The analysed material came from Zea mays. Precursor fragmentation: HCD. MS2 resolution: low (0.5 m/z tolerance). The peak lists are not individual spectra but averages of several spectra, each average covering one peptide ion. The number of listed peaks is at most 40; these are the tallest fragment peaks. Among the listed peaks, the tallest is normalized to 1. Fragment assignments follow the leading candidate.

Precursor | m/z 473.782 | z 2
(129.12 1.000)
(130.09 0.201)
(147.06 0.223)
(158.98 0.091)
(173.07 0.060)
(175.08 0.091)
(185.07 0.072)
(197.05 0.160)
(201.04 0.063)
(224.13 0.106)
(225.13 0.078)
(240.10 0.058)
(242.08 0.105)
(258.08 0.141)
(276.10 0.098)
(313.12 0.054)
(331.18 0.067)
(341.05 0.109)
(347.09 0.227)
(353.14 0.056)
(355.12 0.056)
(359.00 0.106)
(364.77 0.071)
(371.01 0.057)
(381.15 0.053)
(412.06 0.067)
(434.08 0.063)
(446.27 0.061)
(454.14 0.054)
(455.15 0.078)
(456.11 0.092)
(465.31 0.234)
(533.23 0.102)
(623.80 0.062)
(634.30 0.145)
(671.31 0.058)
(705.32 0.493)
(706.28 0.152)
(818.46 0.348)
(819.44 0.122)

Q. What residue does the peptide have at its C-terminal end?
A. K, that is, lysine.

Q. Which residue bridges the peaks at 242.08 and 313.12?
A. Spacing 71.04 -> alanine (A), residue mass 71.04.

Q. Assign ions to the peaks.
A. 147.06 -> y1 +K, 276.10 -> y2 +E, 347.09 -> y3 +A, 446.27 -> y4 +V, 533.23 -> y5 +S, 634.30 -> y6 +T, 705.32 -> y7 +A, 353.14 -> y7++, 818.46 -> y8 +L, 242.08 -> b2 +KL, 313.12 -> b3 +A, 671.31 -> b7, 129.12 -> y1-H2O, 224.13 -> b2-H2O, 258.08 -> y2-H2O or y5-H2O++, 706.28 -> y7 13C, 819.44 -> y8 13C

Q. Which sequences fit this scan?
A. KLATSVAEK (confidence 99%)

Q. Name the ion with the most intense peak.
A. Assignment for m/z 129.12: y1-H2O, i.e. the last residue (K), charge 1+ after loss of water.